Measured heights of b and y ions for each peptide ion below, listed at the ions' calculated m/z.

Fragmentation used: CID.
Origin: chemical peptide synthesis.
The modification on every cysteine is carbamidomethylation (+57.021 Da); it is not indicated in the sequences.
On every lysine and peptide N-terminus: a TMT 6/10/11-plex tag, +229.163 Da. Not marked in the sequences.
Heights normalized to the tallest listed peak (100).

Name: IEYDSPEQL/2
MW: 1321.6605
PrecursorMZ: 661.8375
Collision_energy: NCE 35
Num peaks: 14
260.160 8 y2+
343.254 5 b1+
472.297 7 b2+
486.256 37 y4+
573.288 10 y5+
635.360 11 b3+
688.315 3 y6+
750.387 18 b4+
837.419 100 b5+
851.378 3 y7+
934.472 1 b6+
980.421 3 y8+
1063.515 22 b7+
1191.573 3 b8+

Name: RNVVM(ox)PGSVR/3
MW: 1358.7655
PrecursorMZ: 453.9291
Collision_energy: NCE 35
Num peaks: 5
175.119 25 y1+
423.247 50 b5++
515.294 100 y5+
543.800 50 b8++
593.334 100 b9++

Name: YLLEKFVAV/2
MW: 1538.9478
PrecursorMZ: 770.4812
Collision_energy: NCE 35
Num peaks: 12
393.234 7 b1+
506.318 7 b2+
553.355 10 b5++
619.402 6 b3+
626.889 32 b6++
676.423 100 b7++
711.942 67 b8++
748.444 8 b4+
792.518 6 y5+
921.561 7 y6+
1034.645 7 y7+
1147.729 6 y8+

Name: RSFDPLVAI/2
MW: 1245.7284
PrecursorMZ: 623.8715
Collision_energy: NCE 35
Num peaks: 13
203.139 2 y2+
302.207 3 y3+
368.203 58 b4++
386.271 1 b1+
416.729 2 b5++
473.303 29 b2+
512.344 42 y5+
522.806 86 b7++
558.324 78 b8++
735.399 100 b4+
945.536 9 b6+
1044.604 9 b7+
1115.641 2 b8+

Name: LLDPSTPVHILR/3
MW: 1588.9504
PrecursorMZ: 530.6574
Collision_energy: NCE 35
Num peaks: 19
175.119 1 y1+
269.677 2 y4++
288.203 2 y2+
343.254 8 b1+
367.737 23 y6++
401.287 2 y3+
418.261 11 y7++
456.338 1 b2+
510.303 100 y9++
538.346 4 y4+
571.365 61 b3+
595.343 2 b9++
637.414 1 y5+
651.885 2 b10++
708.427 1 b11++
734.467 16 y6+
755.450 3 b5+
835.515 2 y7+
856.498 7 b6+